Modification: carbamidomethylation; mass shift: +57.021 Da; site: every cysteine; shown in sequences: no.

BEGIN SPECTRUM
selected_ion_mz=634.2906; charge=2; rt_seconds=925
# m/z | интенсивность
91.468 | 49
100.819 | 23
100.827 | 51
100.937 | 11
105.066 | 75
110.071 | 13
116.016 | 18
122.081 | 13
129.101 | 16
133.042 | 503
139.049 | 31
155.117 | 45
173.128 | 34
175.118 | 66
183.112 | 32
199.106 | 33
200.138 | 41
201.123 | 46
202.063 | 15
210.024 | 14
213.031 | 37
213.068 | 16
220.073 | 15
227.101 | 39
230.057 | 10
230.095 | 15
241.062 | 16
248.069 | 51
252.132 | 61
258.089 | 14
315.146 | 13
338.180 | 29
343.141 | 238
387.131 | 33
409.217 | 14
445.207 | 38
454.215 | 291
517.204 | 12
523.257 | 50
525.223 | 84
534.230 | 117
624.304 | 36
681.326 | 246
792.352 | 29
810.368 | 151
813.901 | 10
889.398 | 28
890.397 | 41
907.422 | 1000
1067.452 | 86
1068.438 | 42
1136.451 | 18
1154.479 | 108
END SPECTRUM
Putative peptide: ISCPEGTNAYR
Reliability: high, 99%
Calculated monoisotopic mass: 1266.5663 Da; Error: +0.3 ppm; Intensity explained: 84%; Backbone bonds with an ion: 10 of 10; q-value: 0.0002; Residues whose order the peaks leave open: none
Explained peaks:
  133.042 immonium C(cam)
  173.128 a2
  175.118 y1
  183.112 b2-H2O
  199.106 int PE-CO
  201.123 b2
  220.073 int SC-CO
  227.101 int PE
  230.057 int SC-H2O
  230.095 int CP-CO
  248.069 int SC
  258.089 int CP
  338.180 y2
  343.141 b3-H2O
  387.131 int CPE
  409.217 y3
  445.207 y8-H2O(2+)
  454.215 y8(2+)
  523.257 y4
  525.223 y9-H2O(2+)
  534.230 y9(2+)
  624.304 y5
  681.326 y6
  792.352 y7-H2O
  810.368 y7
  890.397 y8-NH3
  907.422 y8
  1067.452 y9
  1154.479 y10

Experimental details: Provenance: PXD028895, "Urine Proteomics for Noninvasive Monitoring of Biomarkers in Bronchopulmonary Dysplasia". The biological material was derived from Homo sapiens. Sample details: material: urine; time: within 72 hours of birth; extract: MStern Blotting tryptic digest. Peptides were generated by digestion with trypsin. Peptides were fragmented with HCD and the spectra were recorded on Q Exactive.